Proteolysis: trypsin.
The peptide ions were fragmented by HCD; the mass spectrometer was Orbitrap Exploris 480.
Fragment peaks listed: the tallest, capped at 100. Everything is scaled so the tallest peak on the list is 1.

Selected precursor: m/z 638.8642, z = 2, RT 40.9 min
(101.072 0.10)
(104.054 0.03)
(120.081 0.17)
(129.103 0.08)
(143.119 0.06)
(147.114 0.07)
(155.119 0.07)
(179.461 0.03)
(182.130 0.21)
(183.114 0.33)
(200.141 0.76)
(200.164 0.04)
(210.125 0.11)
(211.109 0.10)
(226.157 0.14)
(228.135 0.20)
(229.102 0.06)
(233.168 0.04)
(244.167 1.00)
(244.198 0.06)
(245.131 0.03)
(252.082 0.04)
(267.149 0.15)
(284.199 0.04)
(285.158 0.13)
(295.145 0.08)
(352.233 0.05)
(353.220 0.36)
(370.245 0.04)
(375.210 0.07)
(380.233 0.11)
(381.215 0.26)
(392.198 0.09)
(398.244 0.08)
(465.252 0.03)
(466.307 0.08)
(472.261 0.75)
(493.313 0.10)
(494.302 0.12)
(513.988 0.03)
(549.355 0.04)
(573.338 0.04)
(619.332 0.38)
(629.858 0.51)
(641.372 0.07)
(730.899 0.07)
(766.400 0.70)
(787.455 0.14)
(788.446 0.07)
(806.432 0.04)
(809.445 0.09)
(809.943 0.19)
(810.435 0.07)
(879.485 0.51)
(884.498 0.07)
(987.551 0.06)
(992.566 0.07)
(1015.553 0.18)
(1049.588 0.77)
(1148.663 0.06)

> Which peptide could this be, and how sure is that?
QVGLIFFPMPK (confidence 99%)

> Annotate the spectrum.
* 147.114 = y1
* 244.167 = y2
* 375.210 = y3
* 472.261 = y4
* 619.332 = y5
* 766.400 = y6
* 879.485 = y7
* 992.566 = y8
* 1049.588 = y9
* 1148.663 = y10
* 228.135 = b2
* 285.158 = b3
* 398.244 = b4
* 129.103 = y1-18
* 226.157 = y2-18
* 210.125 = b2-18
* 211.109 = b2-17
* 267.149 = b3-18
* 380.233 = b4-18
* 381.215 = b4-17
* 493.313 = b5-18
* 494.302 = b5-17
* 641.372 = b6-17
* 787.455 = b7-18
* 788.446 = b7-17
* 884.498 = b8-18
* 1015.553 = b9-18
* 101.072 = a1
* 200.141 = a2
* 370.245 = a4
* 629.858 = p-18^2
* 229.102 = int(PM)
* 245.131 = int(FP)
* 284.199 = int(GLI)
* 295.145 = int(FF)
* 392.198 = int(FFP)
* 104.054 = imm(M)
* 120.081 = imm(F)

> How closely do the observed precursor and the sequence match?
That is an error of +7.0 ppm, since the calculated m/z is 638.8598.

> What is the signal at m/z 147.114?
m/z 147.114 is assigned as y1, that is, the last residue (K), charge 1+.

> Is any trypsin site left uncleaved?
There are none.